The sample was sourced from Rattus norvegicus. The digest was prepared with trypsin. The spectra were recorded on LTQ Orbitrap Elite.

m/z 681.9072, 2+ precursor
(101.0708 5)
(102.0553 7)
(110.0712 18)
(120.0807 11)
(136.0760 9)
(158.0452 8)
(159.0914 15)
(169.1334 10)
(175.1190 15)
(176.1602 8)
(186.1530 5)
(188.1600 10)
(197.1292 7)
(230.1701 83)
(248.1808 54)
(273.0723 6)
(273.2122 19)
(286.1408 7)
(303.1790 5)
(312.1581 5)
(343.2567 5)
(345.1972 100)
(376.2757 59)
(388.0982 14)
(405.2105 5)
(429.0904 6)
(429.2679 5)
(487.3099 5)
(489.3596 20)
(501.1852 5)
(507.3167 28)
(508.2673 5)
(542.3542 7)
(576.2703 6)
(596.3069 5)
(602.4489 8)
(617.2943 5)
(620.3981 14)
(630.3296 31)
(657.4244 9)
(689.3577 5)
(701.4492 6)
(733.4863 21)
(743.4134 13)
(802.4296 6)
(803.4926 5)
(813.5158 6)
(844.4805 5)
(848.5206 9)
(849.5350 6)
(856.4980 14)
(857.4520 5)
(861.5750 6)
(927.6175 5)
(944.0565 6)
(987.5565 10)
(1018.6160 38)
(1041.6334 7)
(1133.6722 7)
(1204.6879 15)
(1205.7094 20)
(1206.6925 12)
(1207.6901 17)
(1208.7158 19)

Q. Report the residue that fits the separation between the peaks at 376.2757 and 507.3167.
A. That is a gap of 131.0410, so it matches methionine (M) (residue mass 131.0405).

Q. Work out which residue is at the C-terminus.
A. Lysine (K)

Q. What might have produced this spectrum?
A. [+229.1629]-EEAALLMK[+229.1629] (95%)

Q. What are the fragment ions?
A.
376.2757  y1
507.3167  y2
620.3981  y3
733.4863  y4
630.3296  b4
743.4134  b5
856.4980  b6
102.0553  immonium E
230.1701  intact tag

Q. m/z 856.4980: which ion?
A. Identity of m/z 856.4980: b6 - the first 6 residues (EEAALL), charge 1+.

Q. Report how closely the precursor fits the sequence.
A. Using the theoretical m/z of 681.9070, one obtains an error of +0.3 ppm.